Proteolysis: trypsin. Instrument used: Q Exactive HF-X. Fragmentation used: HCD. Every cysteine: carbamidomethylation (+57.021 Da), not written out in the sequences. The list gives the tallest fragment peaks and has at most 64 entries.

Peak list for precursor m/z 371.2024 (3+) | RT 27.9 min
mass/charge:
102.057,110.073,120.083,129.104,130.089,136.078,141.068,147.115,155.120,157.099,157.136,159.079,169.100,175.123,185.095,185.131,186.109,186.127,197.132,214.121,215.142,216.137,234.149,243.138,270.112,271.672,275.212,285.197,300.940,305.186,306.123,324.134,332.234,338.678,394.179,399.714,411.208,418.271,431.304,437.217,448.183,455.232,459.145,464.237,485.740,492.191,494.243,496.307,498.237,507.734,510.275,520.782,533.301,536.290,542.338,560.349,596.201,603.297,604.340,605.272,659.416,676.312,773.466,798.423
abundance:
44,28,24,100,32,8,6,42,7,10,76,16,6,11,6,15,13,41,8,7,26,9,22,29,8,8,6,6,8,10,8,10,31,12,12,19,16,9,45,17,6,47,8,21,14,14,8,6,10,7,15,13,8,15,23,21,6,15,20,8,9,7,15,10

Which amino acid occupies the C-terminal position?
Lysine (K)

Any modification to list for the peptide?
No, none to report.

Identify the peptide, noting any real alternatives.
#1 ALEGHADLASK [confident, 99%]

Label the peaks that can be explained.
- 129.104: y1-H2O
- 157.136: a2
- 455.232: y9-H2O++
- 102.057: imm(E)
- 147.115: y1
- 130.089: y1-NH3
- 110.073: imm(H)
- 234.149: y2
- 464.237: y9++
- 604.340: y6
- 399.714: y8++
- 185.131: b2
- 520.782: y10++
- 305.186: y3
- 324.134: internal EGH
- 798.423: y8
- 216.137: y2-H2O
- 418.271: y4
- 306.123: internal EGH-H2O
- 533.301: y5
- 676.312: b7-H2O

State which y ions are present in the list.
y1, y2, y3, y4, y5, y6, y8, y9 and y10.